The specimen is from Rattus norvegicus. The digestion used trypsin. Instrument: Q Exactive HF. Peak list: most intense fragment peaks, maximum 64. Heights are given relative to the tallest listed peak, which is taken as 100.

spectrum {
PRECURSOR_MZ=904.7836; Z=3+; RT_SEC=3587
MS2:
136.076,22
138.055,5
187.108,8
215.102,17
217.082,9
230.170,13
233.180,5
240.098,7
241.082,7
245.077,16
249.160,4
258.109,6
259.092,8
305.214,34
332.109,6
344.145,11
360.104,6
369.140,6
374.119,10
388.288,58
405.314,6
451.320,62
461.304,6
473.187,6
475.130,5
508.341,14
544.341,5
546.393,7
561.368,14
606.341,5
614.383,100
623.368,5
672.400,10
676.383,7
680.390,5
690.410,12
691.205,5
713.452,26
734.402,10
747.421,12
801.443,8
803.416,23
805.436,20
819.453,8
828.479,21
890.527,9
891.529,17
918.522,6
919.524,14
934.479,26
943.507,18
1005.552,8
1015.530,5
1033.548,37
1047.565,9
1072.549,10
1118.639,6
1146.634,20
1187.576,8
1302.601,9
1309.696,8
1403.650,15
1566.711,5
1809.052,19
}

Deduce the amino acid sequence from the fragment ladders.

The precursor ion at m/z 904.7836 carries charge 3+, so its neutral mass is 2711.329 Da.

y ions, from the C-terminus, starting at water plus a proton (19.018):
y1 451.320: +432.302 = K(+304.21)
y2 614.383: +163.063 = Y
y3 713.452: +99.069 = V
y4 828.479: +115.027 = D
y5 943.507: +115.028 = D
y6 1072.549: +129.042 = E
y7 1187.576: +115.027 = D
y8 1302.601: +115.025 = D
y9 1403.650: +101.049 = T
y10 1566.711: +163.061 = Y
From: last y ion; to: whole peptide (MH+); difference: 1145.63 = an unassigned stretch

b series, reading in from the N-terminus, initial value a proton (1.007):
b2 215.102: +214.095 = a gap consistent with D + V
b3 344.145: +129.043 = E
b4 473.187: +129.042 = E
b6 1033.548: +560.361 = a gap consistent with K(+304.21) + Q
b7 1146.634: +113.086 = L/I
b8 1309.696: +163.062 = Y

From these steps alone: [214.095]EE[560.361]LYTDDEDDVYK(tmtpro). Any L could be I.

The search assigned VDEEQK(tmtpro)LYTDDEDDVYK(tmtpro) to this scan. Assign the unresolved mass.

VD accounts for the 214.095 gap (calc. 214.095).
QK(tmtpro) accounts for the 560.361 gap (calc. 560.361).
The whole peptide comes to 2711.331 Da, against 2711.329 measured.

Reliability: 0.99
Peak assignments: [(451.320, "y1"), (614.383, "y2"), (713.452, "y3"), (828.479, "y4"), (943.507, "y5"), (1072.549, "y6"), (1187.576, "y7"), (1302.601, "y8"), (1403.650, "y9"), (1566.711, "y10"), (215.102, "b2"), (344.145, "b3"), (473.187, "b4"), (1033.548, "b6"), (1146.634, "b7"), (1309.696, "b8"), (1015.530, "b6-H2O"), (187.108, "a2"), (1005.552, "a6"), (1118.639, "a7"), (217.082, "TD internal"), (240.098, "EQ-H2O internal"), (241.082, "EE-H2O internal"), (245.077, "DE internal"), (258.109, "EQ internal"), (259.092, "EE internal"), (332.109, "TDD internal"), (360.104, "DDE internal"), (374.119, "DEE internal"), (475.130, "DDED internal"), (546.393, "K(tmtpro)L internal"), (561.368, "QK(tmtpro) internal"), (672.400, "EQK(tmtpro)-H2O internal"), (690.410, "EQK(tmtpro) internal"), (819.453, "EEQK(tmtpro) internal"), (136.076, "immonium Y"), (305.214, "intact tag")]